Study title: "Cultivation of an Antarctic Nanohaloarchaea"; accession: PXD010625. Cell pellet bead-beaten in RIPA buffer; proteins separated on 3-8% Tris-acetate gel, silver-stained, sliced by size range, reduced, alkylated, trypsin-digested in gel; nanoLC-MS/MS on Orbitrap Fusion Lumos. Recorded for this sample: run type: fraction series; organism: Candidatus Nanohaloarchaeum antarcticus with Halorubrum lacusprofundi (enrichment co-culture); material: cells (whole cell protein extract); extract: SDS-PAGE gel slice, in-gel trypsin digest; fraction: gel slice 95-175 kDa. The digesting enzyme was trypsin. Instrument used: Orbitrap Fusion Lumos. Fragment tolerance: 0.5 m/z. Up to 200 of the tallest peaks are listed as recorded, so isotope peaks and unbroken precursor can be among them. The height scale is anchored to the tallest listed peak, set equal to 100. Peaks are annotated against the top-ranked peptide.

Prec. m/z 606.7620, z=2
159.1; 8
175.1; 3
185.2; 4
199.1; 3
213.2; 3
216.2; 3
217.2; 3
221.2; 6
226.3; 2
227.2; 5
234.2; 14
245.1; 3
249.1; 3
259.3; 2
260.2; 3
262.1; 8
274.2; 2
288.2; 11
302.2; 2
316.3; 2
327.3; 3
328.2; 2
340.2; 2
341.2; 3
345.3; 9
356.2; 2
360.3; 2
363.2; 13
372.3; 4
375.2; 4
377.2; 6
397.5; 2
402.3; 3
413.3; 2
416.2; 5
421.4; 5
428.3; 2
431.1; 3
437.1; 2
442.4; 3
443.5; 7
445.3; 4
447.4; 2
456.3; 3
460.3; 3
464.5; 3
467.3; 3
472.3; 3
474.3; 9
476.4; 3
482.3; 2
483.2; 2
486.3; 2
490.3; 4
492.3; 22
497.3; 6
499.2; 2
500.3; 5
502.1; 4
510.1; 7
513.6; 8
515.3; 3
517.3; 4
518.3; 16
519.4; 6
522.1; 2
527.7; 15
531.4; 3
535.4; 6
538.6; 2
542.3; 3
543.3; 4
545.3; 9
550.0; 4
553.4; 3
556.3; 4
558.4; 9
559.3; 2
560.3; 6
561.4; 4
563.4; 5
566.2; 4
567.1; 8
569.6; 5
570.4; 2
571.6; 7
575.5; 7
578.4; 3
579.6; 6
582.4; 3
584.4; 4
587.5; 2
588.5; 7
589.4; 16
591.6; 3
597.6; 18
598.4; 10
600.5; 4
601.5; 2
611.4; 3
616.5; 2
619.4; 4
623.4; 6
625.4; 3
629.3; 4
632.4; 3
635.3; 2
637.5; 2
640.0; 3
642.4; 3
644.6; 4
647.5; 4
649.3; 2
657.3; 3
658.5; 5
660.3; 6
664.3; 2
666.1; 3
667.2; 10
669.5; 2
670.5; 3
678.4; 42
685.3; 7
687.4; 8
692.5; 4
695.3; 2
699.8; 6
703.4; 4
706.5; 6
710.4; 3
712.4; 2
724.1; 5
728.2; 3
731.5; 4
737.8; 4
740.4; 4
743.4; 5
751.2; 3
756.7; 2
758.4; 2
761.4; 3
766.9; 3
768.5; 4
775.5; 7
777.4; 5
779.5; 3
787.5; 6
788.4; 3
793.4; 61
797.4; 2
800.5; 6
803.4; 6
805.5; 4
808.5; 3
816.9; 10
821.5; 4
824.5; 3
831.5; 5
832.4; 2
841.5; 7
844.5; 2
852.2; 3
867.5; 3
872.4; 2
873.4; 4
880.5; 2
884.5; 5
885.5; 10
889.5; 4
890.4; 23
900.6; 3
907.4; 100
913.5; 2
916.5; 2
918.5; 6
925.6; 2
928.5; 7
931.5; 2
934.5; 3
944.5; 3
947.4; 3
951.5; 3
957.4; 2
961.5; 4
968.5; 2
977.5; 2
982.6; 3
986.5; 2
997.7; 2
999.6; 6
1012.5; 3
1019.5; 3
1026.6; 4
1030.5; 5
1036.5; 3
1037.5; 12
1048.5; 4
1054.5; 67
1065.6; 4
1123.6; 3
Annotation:
234.2: y2
288.2: b3-H2O
345.3: y3-H2O
363.2: y3
474.3: y4-H2O
492.3: y4
517.3: b5-H2O
518.3: b5-NH3
519.4: b5-NH3 iso1
527.7: y8++
597.6: precursor-H2O++
678.4: y5
793.4: y6
889.5: y7-H2O
890.4: y7-NH3
907.4: y7
1036.5: y8-H2O
1037.5: y8-NH3
1054.5: y8
Putative IDs:
1. GTFNDWEESK [99%]
Elemental formula: C53H73N13O20; Monoisotopic mass: 1211.5095 Da; Bonds covered: 7 of 9; Observed mass: 1211.509 Da; Stretches of unproven order: G1-T2, S9-K10